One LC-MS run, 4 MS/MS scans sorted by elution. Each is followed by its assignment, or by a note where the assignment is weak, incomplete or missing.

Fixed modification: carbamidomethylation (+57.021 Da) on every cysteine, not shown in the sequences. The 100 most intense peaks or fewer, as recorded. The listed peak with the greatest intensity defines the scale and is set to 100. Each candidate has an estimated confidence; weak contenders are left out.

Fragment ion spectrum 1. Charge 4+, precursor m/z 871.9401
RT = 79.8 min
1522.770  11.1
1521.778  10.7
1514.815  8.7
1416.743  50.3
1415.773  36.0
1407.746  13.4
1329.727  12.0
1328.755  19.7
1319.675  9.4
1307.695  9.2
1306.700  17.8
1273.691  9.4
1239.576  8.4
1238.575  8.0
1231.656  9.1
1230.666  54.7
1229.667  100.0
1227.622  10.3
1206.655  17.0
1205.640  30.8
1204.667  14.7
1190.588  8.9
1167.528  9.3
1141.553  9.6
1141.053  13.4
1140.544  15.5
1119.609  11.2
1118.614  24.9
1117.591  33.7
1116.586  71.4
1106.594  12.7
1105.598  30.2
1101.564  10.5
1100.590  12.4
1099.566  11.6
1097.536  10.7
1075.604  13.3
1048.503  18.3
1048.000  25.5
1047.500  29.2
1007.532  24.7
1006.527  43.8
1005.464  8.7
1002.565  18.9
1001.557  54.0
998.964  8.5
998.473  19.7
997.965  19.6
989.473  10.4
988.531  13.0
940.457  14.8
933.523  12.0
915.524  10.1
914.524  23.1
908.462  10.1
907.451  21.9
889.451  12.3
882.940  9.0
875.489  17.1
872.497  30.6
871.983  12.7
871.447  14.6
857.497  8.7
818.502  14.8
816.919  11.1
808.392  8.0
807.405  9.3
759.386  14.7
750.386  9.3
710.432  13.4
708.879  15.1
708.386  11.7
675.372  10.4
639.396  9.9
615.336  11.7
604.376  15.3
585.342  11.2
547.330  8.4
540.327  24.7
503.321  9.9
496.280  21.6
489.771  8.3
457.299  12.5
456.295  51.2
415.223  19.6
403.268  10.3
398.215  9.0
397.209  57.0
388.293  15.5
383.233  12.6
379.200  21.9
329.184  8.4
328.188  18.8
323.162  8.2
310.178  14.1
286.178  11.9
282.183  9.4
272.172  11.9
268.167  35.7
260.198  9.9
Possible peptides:
1. AKAYLSGDTVVVSVVDDDQNTTSGQDTLTDKLK isolated at M+1, 0.99
Theoretical neutral mass: 3482.7264 Da
Ion assignments:
  260.198 y2
  268.167 internal VVS-H2O
  286.178 internal VVS
  388.293 y3
  415.223 internal DTVV
  503.321 y4
  547.330 b5
  604.376 y5
  816.919 y15-NH3++
  818.502 y7
  882.940 y16++
  889.451 b9-H2O
  907.451 b9
  908.462 b9 M+1
  933.523 y8
  940.457 y17++
  988.531 b10-H2O
  989.473 y18-NH3++
  997.965 y18++
  998.473 y18++ M+1
  1006.527 b10
  1007.532 b10 M+1
  1047.500 y19++
  1048.000 y19++ M+1
  1048.503 y19++ M+2
  1100.590 y10-H2O
  1101.564 y10-NH3
  1105.598 b11
  1106.594 b11 M+1
  1118.614 y10
  1119.609 y10 M+1
  1140.544 y21++
  1141.053 y21++ M+1
  1141.553 y21++ M+2
  1204.667 b12
  1205.640 y11
  1273.691 b13-H2O
  1306.700 y12
  1307.695 y12 M+1
  1407.746 y13
  1521.778 y14
  1522.770 y14 M+1

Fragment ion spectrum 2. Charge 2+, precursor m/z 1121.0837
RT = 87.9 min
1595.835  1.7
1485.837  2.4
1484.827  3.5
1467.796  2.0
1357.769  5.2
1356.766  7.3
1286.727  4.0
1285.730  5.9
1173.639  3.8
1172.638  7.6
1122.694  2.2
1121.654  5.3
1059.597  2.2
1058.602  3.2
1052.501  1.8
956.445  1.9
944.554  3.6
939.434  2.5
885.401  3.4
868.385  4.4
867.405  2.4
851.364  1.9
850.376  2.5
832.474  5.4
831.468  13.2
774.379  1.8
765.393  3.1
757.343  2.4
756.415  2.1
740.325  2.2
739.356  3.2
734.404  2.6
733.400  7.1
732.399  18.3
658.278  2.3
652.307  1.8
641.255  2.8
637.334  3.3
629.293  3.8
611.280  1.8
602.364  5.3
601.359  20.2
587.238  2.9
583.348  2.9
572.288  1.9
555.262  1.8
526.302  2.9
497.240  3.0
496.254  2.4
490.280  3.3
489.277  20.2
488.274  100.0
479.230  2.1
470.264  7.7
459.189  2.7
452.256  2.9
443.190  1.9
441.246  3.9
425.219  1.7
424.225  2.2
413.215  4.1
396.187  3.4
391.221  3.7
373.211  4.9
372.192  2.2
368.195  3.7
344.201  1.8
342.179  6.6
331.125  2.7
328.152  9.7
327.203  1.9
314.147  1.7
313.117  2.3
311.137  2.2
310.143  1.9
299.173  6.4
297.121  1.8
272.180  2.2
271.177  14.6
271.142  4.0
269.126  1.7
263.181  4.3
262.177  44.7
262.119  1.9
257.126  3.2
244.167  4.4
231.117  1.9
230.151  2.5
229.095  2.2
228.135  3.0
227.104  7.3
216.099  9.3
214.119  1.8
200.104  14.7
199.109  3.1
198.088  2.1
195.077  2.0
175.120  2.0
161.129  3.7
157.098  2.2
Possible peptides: no confident match

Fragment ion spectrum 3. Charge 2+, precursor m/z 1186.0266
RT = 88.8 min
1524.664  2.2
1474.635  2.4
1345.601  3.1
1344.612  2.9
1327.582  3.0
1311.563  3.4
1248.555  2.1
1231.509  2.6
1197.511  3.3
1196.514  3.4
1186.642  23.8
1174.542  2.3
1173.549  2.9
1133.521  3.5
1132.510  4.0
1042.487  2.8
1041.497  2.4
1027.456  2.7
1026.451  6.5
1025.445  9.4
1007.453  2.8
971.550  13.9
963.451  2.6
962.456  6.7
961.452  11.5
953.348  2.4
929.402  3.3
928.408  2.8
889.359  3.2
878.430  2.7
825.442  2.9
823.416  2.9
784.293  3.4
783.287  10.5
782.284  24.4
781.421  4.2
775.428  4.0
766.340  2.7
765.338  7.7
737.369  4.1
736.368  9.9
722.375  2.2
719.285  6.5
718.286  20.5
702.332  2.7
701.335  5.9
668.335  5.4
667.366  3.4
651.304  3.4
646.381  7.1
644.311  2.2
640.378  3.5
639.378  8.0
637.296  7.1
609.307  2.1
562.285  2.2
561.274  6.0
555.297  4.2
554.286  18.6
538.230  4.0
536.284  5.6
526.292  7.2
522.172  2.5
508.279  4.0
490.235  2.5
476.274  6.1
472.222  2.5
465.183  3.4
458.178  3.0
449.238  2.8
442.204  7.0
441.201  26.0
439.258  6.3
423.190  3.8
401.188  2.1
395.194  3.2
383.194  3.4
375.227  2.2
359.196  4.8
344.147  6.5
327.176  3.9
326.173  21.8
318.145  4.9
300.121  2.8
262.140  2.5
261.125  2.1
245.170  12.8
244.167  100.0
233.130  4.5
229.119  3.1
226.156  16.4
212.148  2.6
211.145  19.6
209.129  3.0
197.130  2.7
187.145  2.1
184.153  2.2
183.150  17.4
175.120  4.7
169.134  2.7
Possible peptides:
1. LPLDDLNNYDGNPYGM(+15.99)AMDPK isolated at M+2, 0.95
Theoretical neutral mass: 2368.0351 Da
Ion assignments:
  183.150 a2
  184.153 a2 M+1
  211.145 b2
  212.148 b2 M+1
  226.156 y2-H2O
  244.167 y2
  245.170 y2 M+1
  318.145 internal PYG
  326.173 internal PLD
  327.176 internal PLD M+1
  344.147 internal LDD
  359.196 y3
  439.258 b4
  441.201 internal PLDD
  442.204 internal PLDD M+1
  465.183 internal PYGM(+15.99)
  472.222 y4-H2O
  490.235 y4
  526.292 a5
  554.286 b5
  561.274 y5
  639.378 a6
  640.378 a6 M+1
  644.311 y6-CH4SO
  667.366 b6
  701.335 y7-CH4SO
  702.332 y7-CH4SO M+1
  765.338 y7
  766.340 y7 M+1
  781.421 b7
  878.430 b8-NH3
  961.452 y9-CH4SO
  962.456 y9-CH4SO M+1
  963.451 y9-CH4SO M+2
  1025.445 y9
  1026.451 y9 M+1
  1027.456 y9 M+2
  1041.497 b9-NH3
  1132.510 y11-CH4SO
  1133.521 y11-CH4SO M+1
  1173.549 b10
  1196.514 y11
  1197.511 y11 M+1
  1327.582 b12-NH3
  1344.612 b12

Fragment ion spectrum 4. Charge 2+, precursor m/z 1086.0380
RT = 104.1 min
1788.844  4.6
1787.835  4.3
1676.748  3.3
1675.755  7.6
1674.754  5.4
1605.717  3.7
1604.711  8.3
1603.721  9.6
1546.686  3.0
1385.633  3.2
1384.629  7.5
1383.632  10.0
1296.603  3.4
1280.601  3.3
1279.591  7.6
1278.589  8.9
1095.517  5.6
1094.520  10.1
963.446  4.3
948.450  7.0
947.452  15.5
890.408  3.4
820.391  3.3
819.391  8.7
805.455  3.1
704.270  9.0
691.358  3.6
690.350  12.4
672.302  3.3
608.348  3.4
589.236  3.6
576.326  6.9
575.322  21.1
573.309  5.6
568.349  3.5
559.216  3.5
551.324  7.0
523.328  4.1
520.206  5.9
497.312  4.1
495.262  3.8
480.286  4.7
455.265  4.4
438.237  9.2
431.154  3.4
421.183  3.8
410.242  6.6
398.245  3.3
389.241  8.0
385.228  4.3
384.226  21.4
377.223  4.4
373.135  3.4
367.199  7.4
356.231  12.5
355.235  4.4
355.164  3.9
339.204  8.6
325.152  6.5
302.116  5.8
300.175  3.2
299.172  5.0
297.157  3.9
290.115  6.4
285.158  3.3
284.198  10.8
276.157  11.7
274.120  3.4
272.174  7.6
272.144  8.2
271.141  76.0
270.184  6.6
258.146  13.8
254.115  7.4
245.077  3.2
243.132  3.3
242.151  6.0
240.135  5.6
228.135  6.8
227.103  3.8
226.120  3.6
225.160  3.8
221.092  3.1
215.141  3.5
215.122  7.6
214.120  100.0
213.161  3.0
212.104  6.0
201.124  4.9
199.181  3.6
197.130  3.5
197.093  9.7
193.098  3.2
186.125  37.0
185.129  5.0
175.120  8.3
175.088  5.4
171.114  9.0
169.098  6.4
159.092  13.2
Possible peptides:
1. NVGILAGYSW(+15.99)FGAEDWIEK, 0.75
2. other, 0.25
Ion assignments:
  159.092 immonium W
  171.114 internal GI
  185.129 internal LA
  186.125 a2
  193.098 internal GY-CO
  197.093 b2-NH3
  214.120 b2
  215.122 b2 M+1
  221.092 internal GY
  242.151 internal LAG
  245.077 internal ED
  254.115 b3-NH3
  258.146 y2-H2O
  270.184 internal VGI
  271.141 b3
  272.144 b3 M+1
  274.120 internal DW-CO
  276.157 y2
  284.198 internal GIL
  290.115 internal SW(+15.99)
  300.175 internal WI
  302.116 internal DW
  355.235 internal GILA
  356.231 a4
  367.199 b4-NH3
  373.135 internal GAED
  384.226 b4
  385.228 b4 M+1
  389.241 y3
  480.286 b5-NH3
  497.312 b5
  551.324 b6-NH3
  568.349 b6
  575.322 y4
  576.326 y4 M+1
  608.348 b7-NH3
  690.350 y5
  691.358 y5 M+1
  819.391 y6
  820.391 y6 M+1
  947.452 y8
  948.450 y8 M+1
  1094.520 y9
  1095.517 y9 M+1
  1278.589 y10-H2O
  1279.591 y10-H2O M+1
  1280.601 y10-H2O M+2
  1296.603 y10
  1383.632 y11
  1384.629 y11 M+1
  1385.633 y11 M+2
  1546.686 y12
  1603.721 y13
  1604.711 y13 M+1
  1605.717 y13 M+2
  1674.754 y14
  1675.755 y14 M+1
  1676.748 y14 M+2
  1787.835 y15
  1788.844 y15 M+1

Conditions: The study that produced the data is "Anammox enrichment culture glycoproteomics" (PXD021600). The study's record names Candidatus Kuenenia stuttgartensis and Candidatus Brocadia sapporoensis. The study characterises the surface-layer protein glycosylation of anammox bacteria, mainly Ca. Kuenenia stuttgartiensis, using a new untargeted glycoproteomics approach that bins glycan masses from high-resolution shotgun proteomics data. Enrichment culture biomass and a gel-isolated putative surface-layer protein of Ca. Brocadia sapporoensis were analysed. Bead-beating lysis, TCA precipitation, reduction/alkylation, trypsin digestion, HLB desalting, optional ZIC glycopeptide enrichment or in-gel digestion; nanoLC C18 on Q Exactive Plus, DDA top10 (MS2 17K or 140K resolution). Sample conditions: material: enrichment culture biomass. The sample was digested using trypsin. Precursor fragmentation: HCD.